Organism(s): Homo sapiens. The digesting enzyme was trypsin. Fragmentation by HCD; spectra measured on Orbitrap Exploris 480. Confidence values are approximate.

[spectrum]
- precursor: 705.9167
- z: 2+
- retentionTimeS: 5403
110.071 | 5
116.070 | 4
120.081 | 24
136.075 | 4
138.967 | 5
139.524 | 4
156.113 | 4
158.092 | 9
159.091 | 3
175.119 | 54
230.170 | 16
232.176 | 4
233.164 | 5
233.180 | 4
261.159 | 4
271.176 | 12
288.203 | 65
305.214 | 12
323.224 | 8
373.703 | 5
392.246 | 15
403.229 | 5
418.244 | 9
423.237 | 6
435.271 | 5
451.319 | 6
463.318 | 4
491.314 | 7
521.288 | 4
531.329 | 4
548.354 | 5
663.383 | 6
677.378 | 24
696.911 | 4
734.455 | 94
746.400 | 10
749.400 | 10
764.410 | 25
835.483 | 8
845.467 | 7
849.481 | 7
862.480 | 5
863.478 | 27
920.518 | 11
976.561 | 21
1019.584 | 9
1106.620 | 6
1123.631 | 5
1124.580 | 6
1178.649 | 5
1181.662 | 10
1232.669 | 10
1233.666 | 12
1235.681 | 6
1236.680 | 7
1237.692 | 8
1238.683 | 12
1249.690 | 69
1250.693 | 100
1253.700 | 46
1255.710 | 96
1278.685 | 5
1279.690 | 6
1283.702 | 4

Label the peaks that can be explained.
120.08 immonium F, 158.09 y(1)-NH3, 175.12 y(1), 233.16 int LF-CO, 261.16 int LF, 271.18 y(2)-NH3, 288.20 y(2), 305.21 cleaved tag, 392.25 b(1), 418.24 y(3)-NH3, 435.27 y(3), 463.32 a(2), 491.31 b(2), 531.33 y(4)-NH3, 548.35 y(4), 677.38 b(4), 696.91 p-H2O++, 734.46 y(6), 746.40 b(5)-H2O, 764.41 b(5), 835.48 a(6), 845.47 b(6)-H2O, 849.48 y(7), 863.48 b(6), 920.52 y(8), 976.56 b(7), 1019.58 y(9), 1123.63 b(8)

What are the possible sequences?
#1 (tmtpro)-SVADSVLFLR	99%

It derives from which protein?
Thromboxane-A synthase (TBXAS1, P24557), residues 119 to 128.

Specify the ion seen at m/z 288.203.
Ion y(2) is the peak at m/z 288.203: the last 2 residues (LR), charge 1+.

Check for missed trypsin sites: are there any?
There are none.

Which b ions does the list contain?
b1, b2, b4, b5, b6, b7 and b8.